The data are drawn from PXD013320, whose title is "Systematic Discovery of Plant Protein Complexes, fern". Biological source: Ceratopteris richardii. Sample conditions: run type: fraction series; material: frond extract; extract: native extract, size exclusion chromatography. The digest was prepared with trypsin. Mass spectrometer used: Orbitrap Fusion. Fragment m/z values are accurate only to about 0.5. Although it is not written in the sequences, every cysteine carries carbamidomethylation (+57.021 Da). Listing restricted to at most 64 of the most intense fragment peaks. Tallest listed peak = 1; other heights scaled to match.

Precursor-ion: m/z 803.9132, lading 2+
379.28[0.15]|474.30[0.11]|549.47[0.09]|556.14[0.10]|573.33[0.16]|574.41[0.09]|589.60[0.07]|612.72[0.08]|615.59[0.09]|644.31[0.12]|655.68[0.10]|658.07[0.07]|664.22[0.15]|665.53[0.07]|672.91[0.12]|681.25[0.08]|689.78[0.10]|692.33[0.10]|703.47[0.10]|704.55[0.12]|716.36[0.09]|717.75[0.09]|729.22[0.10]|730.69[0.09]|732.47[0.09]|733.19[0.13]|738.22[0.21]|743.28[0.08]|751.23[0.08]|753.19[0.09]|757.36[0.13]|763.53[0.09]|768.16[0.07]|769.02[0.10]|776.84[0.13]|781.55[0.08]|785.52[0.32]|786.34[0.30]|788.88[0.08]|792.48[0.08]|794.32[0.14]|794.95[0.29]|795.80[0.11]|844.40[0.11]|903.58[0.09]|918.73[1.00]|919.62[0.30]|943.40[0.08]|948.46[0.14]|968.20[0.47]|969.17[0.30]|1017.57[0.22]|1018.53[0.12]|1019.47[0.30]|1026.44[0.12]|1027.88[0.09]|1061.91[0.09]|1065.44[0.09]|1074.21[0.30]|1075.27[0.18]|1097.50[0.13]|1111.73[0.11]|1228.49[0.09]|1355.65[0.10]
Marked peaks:
379.28  y3
474.30  y4-H2O
549.47  y5
664.22  y6
751.23  y15-H2O²⁺
763.53  y7
794.95  precursor-H2O²⁺
844.40  b9
943.40  b10
948.46  y9
1019.47  y10
1097.50  b12-H2O
1228.49  b13
First choice: SSVSQVANAVDGLGFR (confidence 90%)
PTMs: none; Chemical formula: C68H111N21O24; Calculated monoisotopic mass: 1605.8111 Da; Precursor error: +0.5 ppm; Explained intensity: 19%; Bond coverage: 6 of 15; Source protein: Uncharacterized protein (KP509_01G067300, A0A8T2VDY3); Observed mass: 1605.812 Da